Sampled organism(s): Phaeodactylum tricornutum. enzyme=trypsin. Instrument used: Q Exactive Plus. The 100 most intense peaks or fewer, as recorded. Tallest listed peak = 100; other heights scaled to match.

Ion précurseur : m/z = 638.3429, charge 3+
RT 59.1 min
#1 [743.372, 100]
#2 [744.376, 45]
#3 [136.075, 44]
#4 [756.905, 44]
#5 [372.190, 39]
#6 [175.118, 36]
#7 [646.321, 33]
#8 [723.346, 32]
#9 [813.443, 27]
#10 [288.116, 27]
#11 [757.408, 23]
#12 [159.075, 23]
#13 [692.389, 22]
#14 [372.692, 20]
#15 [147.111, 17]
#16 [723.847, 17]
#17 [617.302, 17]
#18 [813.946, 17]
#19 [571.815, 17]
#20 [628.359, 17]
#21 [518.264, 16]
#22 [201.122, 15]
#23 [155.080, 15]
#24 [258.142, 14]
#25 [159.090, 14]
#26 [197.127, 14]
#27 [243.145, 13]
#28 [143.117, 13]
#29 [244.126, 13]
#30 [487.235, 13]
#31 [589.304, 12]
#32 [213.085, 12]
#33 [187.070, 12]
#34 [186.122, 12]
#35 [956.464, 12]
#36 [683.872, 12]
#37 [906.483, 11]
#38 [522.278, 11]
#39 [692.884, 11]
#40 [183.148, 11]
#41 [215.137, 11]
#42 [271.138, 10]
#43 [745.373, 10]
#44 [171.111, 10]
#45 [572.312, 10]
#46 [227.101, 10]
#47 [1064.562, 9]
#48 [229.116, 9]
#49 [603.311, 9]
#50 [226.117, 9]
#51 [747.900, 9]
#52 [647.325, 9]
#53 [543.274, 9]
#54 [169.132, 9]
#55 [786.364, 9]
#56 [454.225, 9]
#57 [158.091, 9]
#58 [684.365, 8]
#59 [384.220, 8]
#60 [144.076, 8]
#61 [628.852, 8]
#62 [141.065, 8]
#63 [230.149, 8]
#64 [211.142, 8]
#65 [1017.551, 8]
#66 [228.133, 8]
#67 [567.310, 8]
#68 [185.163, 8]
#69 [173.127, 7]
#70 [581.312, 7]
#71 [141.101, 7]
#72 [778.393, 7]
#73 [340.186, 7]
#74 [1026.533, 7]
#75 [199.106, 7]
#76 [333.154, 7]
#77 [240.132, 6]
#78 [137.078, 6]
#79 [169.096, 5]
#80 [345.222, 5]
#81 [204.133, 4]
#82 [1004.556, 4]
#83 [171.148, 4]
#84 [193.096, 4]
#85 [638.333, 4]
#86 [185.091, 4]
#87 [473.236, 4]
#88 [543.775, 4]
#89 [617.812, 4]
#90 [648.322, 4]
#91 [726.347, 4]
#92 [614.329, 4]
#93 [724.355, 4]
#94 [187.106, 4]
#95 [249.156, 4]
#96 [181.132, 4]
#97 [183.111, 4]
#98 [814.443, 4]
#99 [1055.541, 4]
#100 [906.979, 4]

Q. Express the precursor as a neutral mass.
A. Computed: 1912.007 Da. Method: (m/z − 1.00728) × 3.

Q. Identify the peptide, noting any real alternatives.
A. TGEIEQLVGQIDREGIR
Confidence: almost certain

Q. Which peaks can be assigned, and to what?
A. 141.07 [b2-H2O] | 158.09 [y1-NH3] | 159.08 [b2] | 175.12 [y1] | 288.12 [b3] | 345.22 [y3] | 522.28 [y9(2+)] | 571.82 [y10(2+)] | 572.31 [y10(2+) M+1] | 628.36 [y11(2+)] | 638.33 [precursor(3+)] | 683.87 [y12-NH3(2+)] | 692.39 [y12(2+)] | 747.90 [y13-H2O(2+)] | 756.91 [y13(2+)] | 757.41 [y13(2+) M+1] | 813.44 [y14(2+)] | 813.95 [y14(2+) M+1] | 814.44 [y14(2+) M+2] | 906.48 [y16(2+)] | 906.98 [y16(2+) M+1] | 1026.53 [y9-NH3] | 1055.54 [b10]

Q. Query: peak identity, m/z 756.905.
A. Peak at m/z 756.905, assigned y13(2+): the last 13 residues (EQLVGQIDREGIR), charge 2+.

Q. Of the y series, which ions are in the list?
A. y1, y3, y9, y10, y11, y12, y13, y14 and y16.